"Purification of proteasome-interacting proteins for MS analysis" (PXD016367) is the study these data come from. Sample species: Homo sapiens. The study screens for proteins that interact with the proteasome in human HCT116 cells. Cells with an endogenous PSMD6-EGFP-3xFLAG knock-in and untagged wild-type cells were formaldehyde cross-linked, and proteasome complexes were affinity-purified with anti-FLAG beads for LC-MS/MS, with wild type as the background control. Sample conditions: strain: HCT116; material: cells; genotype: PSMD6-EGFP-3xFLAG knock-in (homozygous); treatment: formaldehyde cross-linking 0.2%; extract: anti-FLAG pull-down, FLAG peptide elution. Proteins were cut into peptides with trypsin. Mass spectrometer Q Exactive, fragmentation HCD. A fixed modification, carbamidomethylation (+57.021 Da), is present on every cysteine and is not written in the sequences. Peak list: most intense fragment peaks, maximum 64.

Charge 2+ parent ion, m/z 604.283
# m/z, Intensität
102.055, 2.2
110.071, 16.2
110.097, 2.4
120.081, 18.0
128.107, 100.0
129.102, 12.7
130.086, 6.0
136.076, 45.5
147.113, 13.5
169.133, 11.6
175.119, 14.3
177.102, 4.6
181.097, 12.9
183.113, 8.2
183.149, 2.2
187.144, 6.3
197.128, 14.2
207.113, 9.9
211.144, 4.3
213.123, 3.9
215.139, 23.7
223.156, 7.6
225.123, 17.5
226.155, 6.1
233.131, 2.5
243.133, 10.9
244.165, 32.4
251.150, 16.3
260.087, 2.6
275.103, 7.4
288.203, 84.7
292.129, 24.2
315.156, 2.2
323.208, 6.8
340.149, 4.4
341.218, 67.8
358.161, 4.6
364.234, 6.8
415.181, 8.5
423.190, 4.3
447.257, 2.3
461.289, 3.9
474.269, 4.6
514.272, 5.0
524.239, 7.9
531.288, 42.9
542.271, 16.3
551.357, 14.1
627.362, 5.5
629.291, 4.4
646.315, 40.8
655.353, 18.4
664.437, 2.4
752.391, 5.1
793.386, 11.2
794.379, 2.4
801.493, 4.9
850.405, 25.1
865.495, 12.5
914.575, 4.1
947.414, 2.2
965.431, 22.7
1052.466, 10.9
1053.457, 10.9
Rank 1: [Acetyl]-LSDGDMTSALR
Estimated confidence: 0.90
Calculated mass: 1206.5551 Da | Explained intensity: 37% | Backbone bonds with an ion: 6 of 10 | Precursor neutral mass: 1206.551 Da
Assigned peaks: 128.107 a1; 175.119 y1; 215.139 a2; 225.123 b2-H2O; 243.133 b2; 260.087 internal-SDG; 288.203 y2; 340.149 b3-H2O; 358.161 b3; 415.181 b4; 793.386 y7; 850.405 y8; 965.431 y9; 1052.466 y10